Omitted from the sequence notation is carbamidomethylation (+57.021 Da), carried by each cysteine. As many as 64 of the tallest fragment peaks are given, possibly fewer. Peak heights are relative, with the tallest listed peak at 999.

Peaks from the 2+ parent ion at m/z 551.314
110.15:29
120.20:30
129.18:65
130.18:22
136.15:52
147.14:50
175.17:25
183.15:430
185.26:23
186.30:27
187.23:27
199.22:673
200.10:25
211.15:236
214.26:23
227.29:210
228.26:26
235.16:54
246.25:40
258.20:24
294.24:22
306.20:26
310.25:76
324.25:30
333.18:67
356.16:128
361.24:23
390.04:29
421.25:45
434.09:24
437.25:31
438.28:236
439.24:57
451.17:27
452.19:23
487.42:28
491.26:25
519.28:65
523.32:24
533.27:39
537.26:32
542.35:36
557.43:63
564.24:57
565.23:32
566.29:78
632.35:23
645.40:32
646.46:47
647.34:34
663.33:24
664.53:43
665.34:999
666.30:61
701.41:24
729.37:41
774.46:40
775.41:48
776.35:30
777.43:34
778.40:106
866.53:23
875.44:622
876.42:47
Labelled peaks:
147.14: y(1) +K
310.25: y(2) +Y
439.24: y(3) +E
665.34: y(5) +PE
778.40: y(6) +L
875.44: y(7) +P
438.28: y(7)^2+
227.29: b(2) +II
324.25: b(3) +P
437.25: b(4) +L
663.33: b(6) +PE
421.25: y(3)-H2O
306.20: b(3)-H2O
645.40: b(6)-H2O
774.46: b(7)-H2O
199.22: a(2)
136.15: immonium Y
666.30: y(5) iso1
876.42: y(7) iso1
Candidates: {"IIPLPEEYK": 0.99}
Modified residues: none | Intensity explained: 60% | Cleavages seen: 6 of 8 | Measured neutral mass: 1100.613 Da | Order not shown by the fragments: P5-E6

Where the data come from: Taxonomy: Salmonella phage SPN3US. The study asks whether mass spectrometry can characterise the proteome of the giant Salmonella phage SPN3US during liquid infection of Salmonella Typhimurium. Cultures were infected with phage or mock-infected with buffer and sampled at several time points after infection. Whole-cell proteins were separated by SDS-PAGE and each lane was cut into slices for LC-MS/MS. Recorded for this sample: material: cells; medium: M9CA medium with glucose. Proteins were cut into peptides with trypsin. The data come from Orbitrap Fusion Lumos. Fragment m/z values are accurate only to about 0.5.